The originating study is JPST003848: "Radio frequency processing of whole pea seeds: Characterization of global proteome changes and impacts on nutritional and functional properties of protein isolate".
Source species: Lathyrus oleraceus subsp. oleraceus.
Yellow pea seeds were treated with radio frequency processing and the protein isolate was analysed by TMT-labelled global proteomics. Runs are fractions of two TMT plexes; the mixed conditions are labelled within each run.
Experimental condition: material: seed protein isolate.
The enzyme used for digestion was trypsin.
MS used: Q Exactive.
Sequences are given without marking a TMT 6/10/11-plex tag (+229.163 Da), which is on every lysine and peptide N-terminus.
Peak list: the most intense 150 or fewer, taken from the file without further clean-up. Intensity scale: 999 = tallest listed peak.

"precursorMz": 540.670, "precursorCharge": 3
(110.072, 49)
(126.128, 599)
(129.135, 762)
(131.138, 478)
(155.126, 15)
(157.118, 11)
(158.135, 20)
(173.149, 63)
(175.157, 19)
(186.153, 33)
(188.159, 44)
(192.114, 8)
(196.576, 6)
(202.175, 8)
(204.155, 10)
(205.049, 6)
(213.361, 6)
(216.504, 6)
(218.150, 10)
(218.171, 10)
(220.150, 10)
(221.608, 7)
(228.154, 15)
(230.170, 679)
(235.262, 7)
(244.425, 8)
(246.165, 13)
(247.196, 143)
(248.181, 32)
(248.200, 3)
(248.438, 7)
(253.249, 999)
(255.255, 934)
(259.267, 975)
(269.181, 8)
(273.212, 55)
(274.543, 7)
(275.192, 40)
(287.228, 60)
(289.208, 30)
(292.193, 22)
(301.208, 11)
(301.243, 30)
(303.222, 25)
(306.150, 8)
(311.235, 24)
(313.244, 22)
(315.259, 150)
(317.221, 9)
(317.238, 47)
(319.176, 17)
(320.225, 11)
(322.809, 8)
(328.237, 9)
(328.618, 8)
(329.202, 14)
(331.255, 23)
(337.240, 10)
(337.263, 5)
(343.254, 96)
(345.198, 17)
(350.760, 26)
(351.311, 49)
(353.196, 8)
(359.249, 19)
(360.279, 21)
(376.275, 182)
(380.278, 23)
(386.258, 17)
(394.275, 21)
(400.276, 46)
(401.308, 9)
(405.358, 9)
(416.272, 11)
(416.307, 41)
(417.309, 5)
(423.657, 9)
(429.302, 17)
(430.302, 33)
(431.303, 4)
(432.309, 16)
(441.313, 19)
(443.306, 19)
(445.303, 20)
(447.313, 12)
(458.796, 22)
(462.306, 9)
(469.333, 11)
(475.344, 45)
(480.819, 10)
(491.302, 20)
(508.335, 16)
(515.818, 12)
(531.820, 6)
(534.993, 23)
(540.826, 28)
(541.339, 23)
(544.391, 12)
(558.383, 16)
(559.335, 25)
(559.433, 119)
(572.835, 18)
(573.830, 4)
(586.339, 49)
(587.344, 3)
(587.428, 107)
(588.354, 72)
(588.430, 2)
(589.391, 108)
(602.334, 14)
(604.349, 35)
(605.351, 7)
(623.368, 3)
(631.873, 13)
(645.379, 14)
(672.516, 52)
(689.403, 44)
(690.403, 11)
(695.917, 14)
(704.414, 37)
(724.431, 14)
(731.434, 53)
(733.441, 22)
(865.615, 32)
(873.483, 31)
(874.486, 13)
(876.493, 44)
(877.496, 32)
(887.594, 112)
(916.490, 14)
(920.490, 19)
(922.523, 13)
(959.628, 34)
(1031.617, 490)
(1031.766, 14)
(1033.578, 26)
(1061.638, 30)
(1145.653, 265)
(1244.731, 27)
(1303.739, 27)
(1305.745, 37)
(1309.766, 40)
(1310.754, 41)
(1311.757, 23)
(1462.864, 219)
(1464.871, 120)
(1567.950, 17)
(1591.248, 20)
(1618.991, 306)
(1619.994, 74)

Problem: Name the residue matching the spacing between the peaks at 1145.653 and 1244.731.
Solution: The step is 99.078; valine (V) has residue mass 99.068 and matches it.

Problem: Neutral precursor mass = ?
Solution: 1618.988 Da, calculated as (m/z − 1.00728) × 3.

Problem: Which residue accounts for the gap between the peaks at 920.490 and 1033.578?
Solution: The separation is 113.088, consistent with leucine or isoleucine (L/I) at residue mass 113.084.

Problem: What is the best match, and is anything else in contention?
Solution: KLSEDNVK
Assignment confidence: 99%

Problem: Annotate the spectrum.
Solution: 126.128 = reporter ion; 129.135 = reporter ion; 131.138 = reporter ion; 230.170 = cleaved tag; 345.198 = y7 3+; 350.760 = b2 2+; 359.249 = y1-NH3; 376.275 = y1; 394.275 = b3 2+; 458.796 = b4 2+; 475.344 = y2; 534.993 = precursor-NH3 3+; 559.433 = a1; 587.428 = b1; 588.430 = b1 M+1; 589.391 = y3; 672.516 = a2; 704.414 = y4; 920.490 = y6; 1031.617 = b5; 1033.578 = y7; 1145.653 = b6; 1244.731 = b7; 1619.994 = precursor